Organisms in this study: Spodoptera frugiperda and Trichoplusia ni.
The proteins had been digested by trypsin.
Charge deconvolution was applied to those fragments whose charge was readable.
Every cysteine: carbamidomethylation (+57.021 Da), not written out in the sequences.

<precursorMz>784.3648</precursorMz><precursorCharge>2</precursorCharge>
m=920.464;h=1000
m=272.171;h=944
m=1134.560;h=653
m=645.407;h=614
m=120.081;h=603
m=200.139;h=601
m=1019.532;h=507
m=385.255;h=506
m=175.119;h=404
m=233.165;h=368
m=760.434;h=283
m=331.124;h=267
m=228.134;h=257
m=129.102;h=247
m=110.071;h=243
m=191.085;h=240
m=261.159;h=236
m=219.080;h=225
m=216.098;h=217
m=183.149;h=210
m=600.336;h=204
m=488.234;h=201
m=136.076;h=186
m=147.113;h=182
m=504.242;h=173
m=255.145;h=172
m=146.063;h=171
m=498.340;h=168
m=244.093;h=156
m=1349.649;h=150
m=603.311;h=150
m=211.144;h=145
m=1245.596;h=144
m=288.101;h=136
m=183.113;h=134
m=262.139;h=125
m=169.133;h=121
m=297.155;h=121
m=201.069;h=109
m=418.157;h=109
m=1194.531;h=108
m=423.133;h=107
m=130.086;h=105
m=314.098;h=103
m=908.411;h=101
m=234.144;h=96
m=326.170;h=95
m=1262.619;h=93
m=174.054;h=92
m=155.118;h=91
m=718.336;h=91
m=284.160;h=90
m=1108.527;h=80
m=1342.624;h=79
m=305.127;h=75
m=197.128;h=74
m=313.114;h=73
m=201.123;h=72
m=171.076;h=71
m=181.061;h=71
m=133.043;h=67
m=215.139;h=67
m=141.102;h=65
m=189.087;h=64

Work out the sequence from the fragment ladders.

Precursor m/z 784.3648, charge 2+, neutral mass 1566.715 Da.

The y ladder begins at 19.018 (water plus a proton) and is read from the C-terminus:
y1 175.119: +156.101 = R
y2 272.171: +97.052 = P
y3 385.255: +113.084 = L/I
y4 498.340: +113.085 = L/I
y5 645.407: +147.067 = F
y6 760.434: +115.027 = D
y7 920.464: +160.030 = C(+57.02)
y8 1019.532: +99.068 = V
y9 1134.560: +115.028 = D
y10 1262.619: +128.059 = Q
y11 1349.649: +87.030 = S
Spacing between the final y ion and MH+: 218.07 = maybe A + M(+15.99), or M + S; order not shown

Reading, N- to C-terminus: [218.07]SQDVCDFLLPR (unresolved stretches are given as masses). L is written for L/I.

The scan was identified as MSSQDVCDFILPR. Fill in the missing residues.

MS weighs 218.073, for the gap of 218.07.
Total: 1566.717 Da calculated, 1566.715 Da from the precursor.

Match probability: 0.99
What each peak is: 120.081 imm. F; 133.043 imm. C(cam); 175.119 y1; 183.149 LP-CO internal; 191.085 a2; 201.069 b2-H2O; 211.144 LP internal; 216.098 SQ internal; 219.080 b2; 233.165 FI-CO internal; 244.093 QD internal; 255.145 y2-NH3; 261.159 FI internal; 272.171 y2; 288.101 b3-H2O; 313.114 SQD-H2O internal; 331.124 SQD internal; 385.255 y3; 418.157 SSQD internal; 423.133 CDF internal; 498.340 y4; 645.407 y5; 760.434 y6; 920.464 y7; 1019.532 y8; 1134.560 y9; 1245.596 y10-NH3; 1262.619 y10; 1349.649 y11